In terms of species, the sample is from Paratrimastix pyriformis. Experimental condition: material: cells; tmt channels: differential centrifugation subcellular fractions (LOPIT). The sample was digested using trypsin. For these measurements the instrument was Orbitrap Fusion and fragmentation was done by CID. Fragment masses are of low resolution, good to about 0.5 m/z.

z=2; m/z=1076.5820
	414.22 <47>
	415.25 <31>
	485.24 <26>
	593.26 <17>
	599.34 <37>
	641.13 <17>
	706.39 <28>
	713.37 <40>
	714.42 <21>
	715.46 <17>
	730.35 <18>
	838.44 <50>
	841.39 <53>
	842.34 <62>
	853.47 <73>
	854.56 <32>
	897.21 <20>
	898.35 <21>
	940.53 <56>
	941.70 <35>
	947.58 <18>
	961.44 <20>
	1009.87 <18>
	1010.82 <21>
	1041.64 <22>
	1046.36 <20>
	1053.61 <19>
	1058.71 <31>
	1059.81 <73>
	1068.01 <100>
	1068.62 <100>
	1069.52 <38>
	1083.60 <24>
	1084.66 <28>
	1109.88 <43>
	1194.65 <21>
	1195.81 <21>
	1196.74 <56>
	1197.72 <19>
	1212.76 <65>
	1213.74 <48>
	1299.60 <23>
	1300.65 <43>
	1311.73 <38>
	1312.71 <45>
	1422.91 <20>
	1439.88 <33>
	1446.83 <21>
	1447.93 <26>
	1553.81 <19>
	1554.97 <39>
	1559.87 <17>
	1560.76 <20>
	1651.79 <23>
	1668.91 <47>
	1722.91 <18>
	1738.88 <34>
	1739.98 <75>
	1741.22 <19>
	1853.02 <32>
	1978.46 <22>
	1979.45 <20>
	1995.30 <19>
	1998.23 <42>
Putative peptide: (+229.16)-AIANNQVETEFLAAYLR [99%]
PTMs: a TMT 6/10/11-plex tag on the N-terminus
Elemental formula: C94[13C]4H155N24[15N]O29
Monoisotopic mass: 2151.1527 Da
Mass error: -1.5 ppm
Share of listed intensity explained: 42%
Neutral mass: 2151.149 Da
Residues the ladder does not order: A1-I2, T9-E10, A13-R17
Identified fragments:
593.26,y5
706.39,y6
853.47,y7
1083.60,y9
1212.76,y10
1311.73,y11
1439.88,y12
1553.81,y13
1738.88,y15
414.22,b2
485.24,b3
599.34,b4
713.37,b5
841.39,b6
940.53,b7
1299.60,b10
1446.83,b11
1559.87,b12
1194.65,y10-H2O
1068.01,parent-H2O 2+
714.42,b5 13C
854.56,y7 13C
941.70,b7 13C
1213.74,y10 13C
1560.76,b12 13C